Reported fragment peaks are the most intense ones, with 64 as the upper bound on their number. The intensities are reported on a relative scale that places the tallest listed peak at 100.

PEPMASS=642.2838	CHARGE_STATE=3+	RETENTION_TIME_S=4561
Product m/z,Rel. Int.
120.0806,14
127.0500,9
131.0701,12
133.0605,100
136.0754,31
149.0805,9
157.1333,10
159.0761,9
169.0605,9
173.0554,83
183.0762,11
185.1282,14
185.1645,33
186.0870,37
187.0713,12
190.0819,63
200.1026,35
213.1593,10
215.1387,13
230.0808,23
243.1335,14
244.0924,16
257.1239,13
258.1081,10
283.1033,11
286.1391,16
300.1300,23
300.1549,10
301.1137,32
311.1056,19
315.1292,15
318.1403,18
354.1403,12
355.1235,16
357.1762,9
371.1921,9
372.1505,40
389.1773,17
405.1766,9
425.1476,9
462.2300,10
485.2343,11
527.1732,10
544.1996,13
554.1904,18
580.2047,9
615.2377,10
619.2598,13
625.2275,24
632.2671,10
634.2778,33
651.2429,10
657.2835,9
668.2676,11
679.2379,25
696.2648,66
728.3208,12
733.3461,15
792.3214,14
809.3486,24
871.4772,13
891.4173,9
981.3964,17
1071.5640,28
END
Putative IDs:
1) YM[+15.9949]NEAALGDANADAIAQGN [confident, 99%]
Calculated mass: 1923.8269 Da
Bond coverage: 11 of 18
Peak assignments: 133.0605 (y1); 190.0819 (y2); 318.1403 (y3); 389.1773 (y4); 311.1056 (b2); 425.1476 (b3); 554.1904 (b4); 625.2275 (b5); 696.2648 (b6); 809.3486 (b7); 981.3964 (b9); 173.0554 (y2-17); 300.1300 (y3-18); 301.1137 (y3-17); 372.1505 (y4-17); 485.2343 (y5-17); 632.2671 (b6-64); 679.2379 (b6-17); 792.3214 (b7-17); 668.2676 (a6); 157.1333 (internal AL-28); 159.0761 (internal DA-28); 185.1282 (internal AL); 186.0870 (internal AN); 187.0713 (internal DA); 200.1026 (internal AQ); 244.0924 (internal NE); 257.1239 (internal ANA); 258.1081 (internal ADA); 286.1391 (internal LGD); 300.1549 (internal DAI); 315.1292 (internal NEA); 357.1762 (internal ALGD); 371.1921 (internal ADAI); 136.0754 (imm Y)

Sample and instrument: Species sampled: Marchantia polymorpha. The digest was prepared with trypsin. Mass spectrometer: Orbitrap Exploris 480. Fragmentation method: HCD.